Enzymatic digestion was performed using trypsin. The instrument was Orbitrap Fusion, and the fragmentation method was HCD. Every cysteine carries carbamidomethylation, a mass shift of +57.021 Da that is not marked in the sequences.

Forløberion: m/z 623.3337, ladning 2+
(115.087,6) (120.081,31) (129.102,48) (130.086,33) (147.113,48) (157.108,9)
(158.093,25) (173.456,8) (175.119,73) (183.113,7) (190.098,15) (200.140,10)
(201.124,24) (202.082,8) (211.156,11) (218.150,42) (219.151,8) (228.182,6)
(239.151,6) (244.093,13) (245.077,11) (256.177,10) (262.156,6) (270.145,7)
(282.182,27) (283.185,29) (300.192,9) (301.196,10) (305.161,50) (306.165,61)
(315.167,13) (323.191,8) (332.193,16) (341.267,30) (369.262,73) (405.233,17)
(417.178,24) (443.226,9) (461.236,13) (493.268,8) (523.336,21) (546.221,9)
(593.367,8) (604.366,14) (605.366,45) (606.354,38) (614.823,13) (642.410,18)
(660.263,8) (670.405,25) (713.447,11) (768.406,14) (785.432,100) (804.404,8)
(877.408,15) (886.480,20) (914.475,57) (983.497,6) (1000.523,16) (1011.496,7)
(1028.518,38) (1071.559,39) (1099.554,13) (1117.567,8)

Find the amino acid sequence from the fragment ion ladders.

For precursor m/z 623.3337 and charge 2+: neutral mass 1244.653 Da.

y ladder, read from the C-terminal end, beginning with water plus a proton (19.018):
y1 147.113: +128.095 = K
y2 218.150: +71.037 = A
y3 332.193: +114.043 = N
y4 461.236: +129.043 = E
y? 877.408: +416.172 = an unassigned stretch
Remaining mass between the last y ion and MH+: 368.25 = an unassigned stretch

b ladder from the N-terminus, baseline proton = 1.007:
b2 256.177: +255.170 = a mass that would fit R + V
b3 369.262: +113.085 = L/I
b5 523.336: +154.074 = a mass that would fit G + P
b6 670.405: +147.069 = F
b7 785.432: +115.027 = D
b8 914.475: +129.043 = E
b9 1028.518: +114.043 = N
b10 1099.554: +71.036 = A
From the final b ion to the full peptide (MH+, water subtracted): 128.10 = K

Combined: (255.170 Da)L(154.074 Da)FDENAK. These steps give only the mass of each gap. Mass does not tell L from I, so L stands for either.

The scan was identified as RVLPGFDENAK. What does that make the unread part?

RV weighs 255.170, for the gap of 255.170.
PG weighs 154.074, for the gap of 154.074.
Calculated mass 1244.651 Da; observed 1244.653 Da.

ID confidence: confident
Assignments: [(147.113, "y1 +K"), (218.150, "y2 +A"), (332.193, "y3 +N"), (461.236, "y4 +E"), (877.408, "y8"), (256.177, "b2 +RV"), (369.262, "b3 +L"), (523.336, "b5 +PG"), (670.405, "b6 +F"), (785.432, "b7 +D"), (914.475, "b8 +E"), (1028.518, "b9 +N"), (1099.554, "b10 +A"), (129.102, "y1-H2O"), (130.086, "y1-NH3"), (200.140, "y2-H2O"), (201.124, "y2-NH3"), (315.167, "y3-NH3"), (443.226, "y4-H2O"), (239.151, "b2-NH3"), (768.406, "b7-NH3"), (1011.496, "b9-NH3"), (228.182, "a2"), (341.267, "a3"), (642.410, "a6"), (886.480, "a8"), (1000.523, "a9"), (1071.559, "a10"), (614.823, "precursor-NH3^2"), (244.093, "int(EN)"), (245.077, "int(DE)"), (417.178, "int(PGFD)"), (546.221, "int(PGFDE)"), (660.263, "int(PGFDEN)"), (120.081, "imm. F")]